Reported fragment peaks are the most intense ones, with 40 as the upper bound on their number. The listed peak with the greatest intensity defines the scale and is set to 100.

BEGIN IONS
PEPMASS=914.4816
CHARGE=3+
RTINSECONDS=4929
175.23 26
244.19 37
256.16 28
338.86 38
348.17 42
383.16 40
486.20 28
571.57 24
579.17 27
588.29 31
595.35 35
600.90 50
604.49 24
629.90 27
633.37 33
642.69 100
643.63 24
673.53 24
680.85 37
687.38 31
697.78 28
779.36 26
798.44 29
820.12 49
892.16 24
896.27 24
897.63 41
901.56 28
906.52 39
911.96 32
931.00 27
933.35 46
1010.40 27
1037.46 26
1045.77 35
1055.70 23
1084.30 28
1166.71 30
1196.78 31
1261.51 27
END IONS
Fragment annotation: 175.23 y1+ +R, 588.29 y5+, 687.38 y6+ +V, 901.56 y8+ +TL, 642.69 y12++, 1037.46 y18++, 256.16 b3+ +IAA, 1166.71 b11+, 697.78 y13-H2O++, 779.36 y14-H2O++, 595.35 b6-NH3+, 911.96 b17-H2O++
Likeliest peptide: IAALNEGRMPIYEPGLDTLVAENVR, 0.90
Elemental formula: C120H197N33O38S | Monoisotopic mass: 2740.4218 Da | Explained intensity: 32% | Cleavages seen: 8 of 24 | Source protein: UDP-glucose 6-dehydrogenase (BK022_05820, A0A1S1P9W5) | Location: 36-60 | Protein's organism: Methylorubrum extorquens | Precursor neutral mass: 2740.423 Da | Residues the ladder does not order: I1-A3, L4-G7, R8-I11, Y12-E13, P14-D17, T18-L19, A21-V24

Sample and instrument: The sample was taken from Methylorubrum extorquens PA1. The sample: strain: PA1; material: bacterial cells. Protease for the digest: trypsin. These are HCD spectra acquired on Orbitrap Fusion. Expect fragment mass errors of up to 0.5 m/z.